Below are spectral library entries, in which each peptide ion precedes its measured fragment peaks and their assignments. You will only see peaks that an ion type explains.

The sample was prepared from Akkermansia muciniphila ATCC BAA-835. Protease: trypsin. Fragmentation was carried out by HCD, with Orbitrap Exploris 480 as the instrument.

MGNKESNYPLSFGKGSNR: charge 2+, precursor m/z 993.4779
175.119 5 y1
189.069 3 b2
243.145 4 int NK
303.110 6 b3
414.178 4 b4-NH3
431.209 11 b4
433.214 17 y4
542.238 10 b5-H2O
543.223 6 b5-NH3
560.249 24 b5
618.336 18 y6
647.276 8 b6
713.861 2 y13^2
761.321 9 b7
765.402 14 y7
833.908 3 y15-NH3^2
842.427 12 y15^2
852.434 18 y8
890.941 3 y16-NH3^2
896.390 4 a8
899.440 8 y16^2
906.381 5 b8-H2O
907.360 9 b8-NH3
919.453 3 y17-NH3^2
924.390 30 b8
927.953 7 y17^2
965.509 6 y9
984.475 21 parent-H2O^2
984.969 60 parent-NH3^2
1044.570 2 y10-H2O
1045.542 3 y10-NH3
1062.570 100 y10
1134.512 5 b10
1221.553 3 b11
1225.635 22 y11
1339.664 14 y12
1368.622 4 b12
1426.704 38 y13
1537.732 3 y14-H2O
1553.733 4 b14
1555.747 18 y14
Posterior probability: 99%

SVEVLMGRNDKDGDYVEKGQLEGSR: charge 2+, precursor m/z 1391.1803
175.119 7 y1
316.149 5 b3
319.172 39 y3
561.298 5 y5
746.378 12 y7
872.464 5 b8
874.472 25 y8
1003.522 5 y9
1101.533 52 b10
1229.639 6 b11
1265.647 52 y11
1266.651 56 y11 M+1
1344.655 76 b12
1345.665 100 b12 M+1
1437.698 71 y13
1438.700 92 y13 M+1
1516.700 27 b14
1517.708 42 b14 M+1
1680.824 13 y15
Posterior probability: 99%